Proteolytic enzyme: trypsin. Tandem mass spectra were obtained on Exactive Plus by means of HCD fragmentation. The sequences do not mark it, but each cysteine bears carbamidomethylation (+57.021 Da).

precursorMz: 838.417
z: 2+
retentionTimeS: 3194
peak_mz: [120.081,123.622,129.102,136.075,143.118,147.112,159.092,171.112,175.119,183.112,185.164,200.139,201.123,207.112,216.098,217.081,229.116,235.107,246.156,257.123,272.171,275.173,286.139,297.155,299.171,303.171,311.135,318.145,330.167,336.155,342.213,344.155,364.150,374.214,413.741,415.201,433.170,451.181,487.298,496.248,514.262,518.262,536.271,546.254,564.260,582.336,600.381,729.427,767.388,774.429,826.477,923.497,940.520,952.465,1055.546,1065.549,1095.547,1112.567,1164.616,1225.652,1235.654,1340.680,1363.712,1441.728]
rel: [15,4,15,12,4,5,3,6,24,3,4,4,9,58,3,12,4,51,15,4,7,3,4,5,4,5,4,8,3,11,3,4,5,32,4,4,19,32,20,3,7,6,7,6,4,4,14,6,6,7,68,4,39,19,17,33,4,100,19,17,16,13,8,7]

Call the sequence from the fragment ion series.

Precursor: m/z 838.417; charge: 2+; neutral mass: 1674.819 Da.

We read the y series from the C-terminus, starting from water plus a proton (19.018):
y1 175.119: +156.101 = R
y2 246.156: +71.037 = A
y3 374.214: +128.058 = Q
y4 487.298: +113.084 = L/I
y5 600.381: +113.083 = L/I
y6 729.427: +129.046 = E
y7 826.477: +97.050 = P
y8 940.520: +114.043 = N
y9 1055.546: +115.026 = D
y10 1112.567: +57.021 = G
y11 1225.652: +113.085 = L/I
y12 1340.680: +115.028 = D
y13 1441.728: +101.048 = T
Intact peptide (MH+) less the final y ion: 234.10 = perhaps A + Y, or F + S, or H + P (order unknown)

b fragments, read from the N-terminus, starting with one proton (1.007):
b2 235.107: +234.100 = perhaps A + Y, or F + S, or H + P (order unknown)
b3 336.155: +101.048 = T
b4 451.181: +115.026 = D
b5 564.260: +113.079 = L/I

So far the sequence reads (234.100 Da)TDLGDNPELLQAR, with masses in place of the unread parts. L is written for L/I.

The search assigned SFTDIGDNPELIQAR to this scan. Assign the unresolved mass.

SF accounts for the 234.100 gap (calc. 234.100).
Peptide mass: 1674.821 Da (calculated).

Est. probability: 99%
Ions assigned:
y1: 175.119
y2: 246.156
y3: 374.214
y4: 487.298
y5: 600.381
y6: 729.427
y7: 826.477
y7++: 413.741
y8: 940.520
y9: 1055.546
y10: 1112.567
y11: 1225.652
y12: 1340.680
y13: 1441.728
b2: 235.107
b3: 336.155
b4: 451.181
b5: 564.260
y8-NH3: 923.497
y10-NH3: 1095.547
b3-H2O: 318.145
b4-H2O: 433.170
b5-H2O: 546.254
a2: 207.112
a5: 536.271
internal-IG-CO: 143.118
internal-IG: 171.112
internal-DI-CO: 201.123
internal-TD: 217.081
internal-DI: 229.116
internal-DIG: 286.139
internal-TDI: 330.167
internal-FTD: 364.150
immonium F: 120.081